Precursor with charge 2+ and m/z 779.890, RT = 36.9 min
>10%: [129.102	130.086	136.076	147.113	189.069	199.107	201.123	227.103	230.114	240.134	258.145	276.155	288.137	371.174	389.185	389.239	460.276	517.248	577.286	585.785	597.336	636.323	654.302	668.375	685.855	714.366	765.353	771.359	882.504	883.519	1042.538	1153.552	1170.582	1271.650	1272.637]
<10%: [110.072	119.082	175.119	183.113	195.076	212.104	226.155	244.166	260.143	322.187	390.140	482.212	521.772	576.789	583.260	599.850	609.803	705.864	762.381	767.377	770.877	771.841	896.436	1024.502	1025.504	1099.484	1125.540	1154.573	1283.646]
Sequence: MGVTQC(+57.02)TIAHALEK [99%]
Molecular formula: C65H111N19O21S2
Monoisotopic mass: 1557.7643 Da
Intensity explained: 79%
Observed mass: 1557.765 Da
What each peak is: y1 147.113, y2 276.155, y3 389.239, y4 460.276, y5 597.336, y6 668.375, y8 882.504, y9 1042.538, y9^2+ 521.772, y10 1170.582, y11 1271.650, y11^2+ 636.323, y12^2+ 685.855, y13^2+ 714.366, b2 189.069, b3 288.137, b4 389.185, b5 517.248, b10 1099.484, y1-H2O 129.102, y1-NH3 130.086, y2-H2O 258.145, y9-NH3 1025.504, y10-NH3 1153.552, y10-H2O^2+ 576.789, y10-NH3^2+ 577.286, y13-NH3^2+ 705.864, b4-H2O 371.174, a3 260.143, parent-H2O^2+ 770.877, internal-VT-H2O 183.113, internal-VT 201.123, internal-TQ-H2O 212.104, internal-TQ 230.114, internal-IAH 322.187, imm H 110.072

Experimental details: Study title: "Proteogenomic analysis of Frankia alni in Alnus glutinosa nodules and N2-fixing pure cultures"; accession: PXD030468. The sample: organism: Frankia alni; strain: ACN14a. Protein cleavage by trypsin. Note that the instrument was Q Exactive HF.